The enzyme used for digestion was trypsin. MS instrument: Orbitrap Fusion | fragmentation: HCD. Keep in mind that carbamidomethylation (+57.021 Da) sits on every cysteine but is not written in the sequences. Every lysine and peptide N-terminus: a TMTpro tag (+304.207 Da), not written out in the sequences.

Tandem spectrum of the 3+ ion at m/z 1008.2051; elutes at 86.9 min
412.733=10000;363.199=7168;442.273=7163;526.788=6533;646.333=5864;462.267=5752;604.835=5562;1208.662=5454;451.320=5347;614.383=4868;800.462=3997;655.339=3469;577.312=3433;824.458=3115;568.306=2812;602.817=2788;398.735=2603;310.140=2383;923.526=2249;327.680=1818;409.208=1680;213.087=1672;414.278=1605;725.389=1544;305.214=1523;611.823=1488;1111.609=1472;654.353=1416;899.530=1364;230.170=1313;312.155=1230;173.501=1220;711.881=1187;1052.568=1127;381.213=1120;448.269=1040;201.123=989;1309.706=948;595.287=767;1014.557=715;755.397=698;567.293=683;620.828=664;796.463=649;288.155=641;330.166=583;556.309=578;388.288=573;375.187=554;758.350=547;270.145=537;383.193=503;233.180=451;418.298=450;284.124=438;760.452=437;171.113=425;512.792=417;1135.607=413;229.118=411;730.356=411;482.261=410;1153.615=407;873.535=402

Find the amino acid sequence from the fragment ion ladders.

The uncharged mass of the precursor at m/z 1008.2051 (3+) is 3021.593 Da.

Starting from water plus a proton (19.018), the y series reads from the C-terminus:
y1 451.320: +432.302 = K(+304.21)
y2 614.383: +163.063 = Y
y3 800.462: +186.079 = W
y4 899.530: +99.068 = V
y5 1014.557: +115.027 = D
y6 1111.609: +97.052 = P
y7 1208.662: +97.053 = P
y8 1309.706: +101.044 = T
Gap between the last y ion and the whole peptide (MH+): 1712.89 = a gap that this step does not resolve

b ladder, starting at 1.007 for a proton, read from the N-terminus:
b1 442.273: +441.266 = H with the terminal +304.21
b3 654.353: +212.080 = a gap that fits D + P (order open)
b4 725.389: +71.036 = A
b5 824.458: +99.069 = V
b6 923.526: +99.068 = V
b7 1052.568: +129.042 = E
b8 1153.615: +101.047 = T

b 1153.615 plus y 1309.706 differs from the neutral mass plus two protons by 560.29 = a gap that this step does not resolve

Together the steps give H<gap 212.080>AVVET<gap 560.29>TPPDVWYK, with each open stretch written as its mass.

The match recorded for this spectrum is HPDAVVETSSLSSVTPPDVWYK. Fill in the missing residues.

Gap 212.080 -> PD (212.080)
Gap 560.29 -> SSLSSV (560.281)
Total: 3021.594 Da calculated, 3021.593 Da from the precursor.

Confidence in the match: 0.99
Peak identities: internal-AV (171.113), internal-SL (201.123), internal-PD (213.087), internal-VE (229.118), internal-SSL-H2O (270.145), internal-PDA (284.124), internal-SSL (288.155), intact tag (305.214), internal-PPD (310.140), internal-PDV (312.155), b3^2 (327.680), internal-VET (330.166), b4^2 (363.199), internal-SSLS (375.187), internal-PDAV (383.193), internal-PPDV (409.208), b5^2 (412.733), a1 (414.278), b1 (442.273), y1 (451.320), b6^2 (462.267), internal-PDAVV (482.261), b7^2 (526.788), y6^2 (556.309), b8-H2O^2 (568.306), b8^2 (577.312), internal-PPDVW (595.287), y7^2 (604.835), b9-H2O^2 (611.823), y2 (614.383), b9^2 (620.828), b3 (654.353), b10-H2O^2 (655.339), b11-H2O^2 (711.881), b4 (725.389), b12-H2O^2 (755.397), internal-PPDVWY (758.350), a5 (796.463), y3 (800.462), b5 (824.458), y4 (899.530), b6 (923.526), y5 (1014.557), b7 (1052.568), y6 (1111.609), b8-H2O (1135.607), b8 (1153.615), y7 (1208.662), y8 (1309.706)